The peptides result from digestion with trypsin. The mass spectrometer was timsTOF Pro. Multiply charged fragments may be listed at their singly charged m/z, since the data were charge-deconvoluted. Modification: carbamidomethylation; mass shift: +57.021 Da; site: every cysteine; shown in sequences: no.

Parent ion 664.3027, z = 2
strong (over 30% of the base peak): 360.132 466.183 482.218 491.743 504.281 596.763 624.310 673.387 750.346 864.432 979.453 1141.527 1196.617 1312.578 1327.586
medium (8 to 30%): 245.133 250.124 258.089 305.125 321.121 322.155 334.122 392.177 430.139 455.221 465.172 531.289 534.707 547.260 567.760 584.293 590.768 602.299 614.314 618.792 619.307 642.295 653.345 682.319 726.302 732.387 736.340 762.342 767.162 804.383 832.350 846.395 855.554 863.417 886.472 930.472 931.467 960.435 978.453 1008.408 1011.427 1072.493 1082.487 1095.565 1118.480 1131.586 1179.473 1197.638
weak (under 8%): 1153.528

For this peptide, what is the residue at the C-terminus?
K (lysine).

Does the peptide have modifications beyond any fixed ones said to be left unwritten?
No modifications to list.

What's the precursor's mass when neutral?
1326.591 Da, the result of (m/z minus 1.00728) times 2.

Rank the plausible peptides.
WYDLMDNKDK
Confidence in the match: 0.99
Other candidates: none

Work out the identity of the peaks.
ion	m/z
a2	322.155
b3	465.172
y4	504.281
y5	619.307
y6	750.346
y7-NH3	846.395
y7	863.417
y8-H2O	960.435
y8	978.453
y9	1141.527

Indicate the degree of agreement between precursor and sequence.
m/z calculated: 664.3030. Resulting error: -0.4 ppm.

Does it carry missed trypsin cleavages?
The missed-cleavage count is 1, with no cut after K8.